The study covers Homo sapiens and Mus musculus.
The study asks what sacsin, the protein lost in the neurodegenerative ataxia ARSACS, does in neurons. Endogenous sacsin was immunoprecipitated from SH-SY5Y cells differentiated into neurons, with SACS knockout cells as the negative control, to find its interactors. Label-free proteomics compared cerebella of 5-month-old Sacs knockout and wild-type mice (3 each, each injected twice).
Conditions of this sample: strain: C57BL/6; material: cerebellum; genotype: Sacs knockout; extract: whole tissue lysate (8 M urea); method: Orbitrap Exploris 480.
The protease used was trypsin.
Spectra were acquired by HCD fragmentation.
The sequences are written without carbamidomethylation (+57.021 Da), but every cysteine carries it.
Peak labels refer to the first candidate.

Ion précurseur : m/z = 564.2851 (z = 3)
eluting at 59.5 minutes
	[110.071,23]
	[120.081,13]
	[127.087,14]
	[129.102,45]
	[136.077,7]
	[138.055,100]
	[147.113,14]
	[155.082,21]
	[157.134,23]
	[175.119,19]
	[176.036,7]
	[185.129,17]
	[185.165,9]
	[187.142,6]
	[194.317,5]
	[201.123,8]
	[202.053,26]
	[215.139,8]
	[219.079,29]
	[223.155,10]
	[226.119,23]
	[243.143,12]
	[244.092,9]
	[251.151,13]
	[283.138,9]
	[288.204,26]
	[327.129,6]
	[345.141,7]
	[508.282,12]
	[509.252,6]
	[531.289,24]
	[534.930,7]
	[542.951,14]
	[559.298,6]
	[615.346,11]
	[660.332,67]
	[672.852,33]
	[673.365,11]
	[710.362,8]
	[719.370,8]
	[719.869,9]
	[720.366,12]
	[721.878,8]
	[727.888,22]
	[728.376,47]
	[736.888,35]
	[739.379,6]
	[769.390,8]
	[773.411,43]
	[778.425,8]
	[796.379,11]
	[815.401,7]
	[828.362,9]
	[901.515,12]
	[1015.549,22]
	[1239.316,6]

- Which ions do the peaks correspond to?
  175.119 y(1) +R, 288.204 y(2) +L, 531.289 y(4) +NE, 660.332 y(5) +E, 773.411 y(6) +L, 901.515 y(7) +K, 1015.549 y(8) +N, 508.282 y(8)²⁺, 615.346 y(10)²⁺ +TI, 672.852 y(11)²⁺ +D, 736.888 y(12)²⁺ +Q, 219.079 b(2) +AM(ox), 727.888 y(12)-H2O²⁺, 728.376 y(12)-NH3²⁺, 155.082 b(2)-CH4SO, 283.138 b(3)-CH4SO, 542.951 precursor-CH4SO³⁺, 215.139 int(TI), 243.143 int(NK), 244.092 int(QD), 327.129 int(QDT-H2O), 345.141 int(QDT)

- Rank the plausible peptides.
  AM(ox)QDTINKLENELR
Confidence: confident

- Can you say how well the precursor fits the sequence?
  Calculation gives m/z 564.2858, hence an error of -1.2 ppm.

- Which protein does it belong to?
  Neurofilament light polypeptide (NEFL, P07196, Homo sapiens), residues 346 to 359; number of other genes with the same peptide: 1.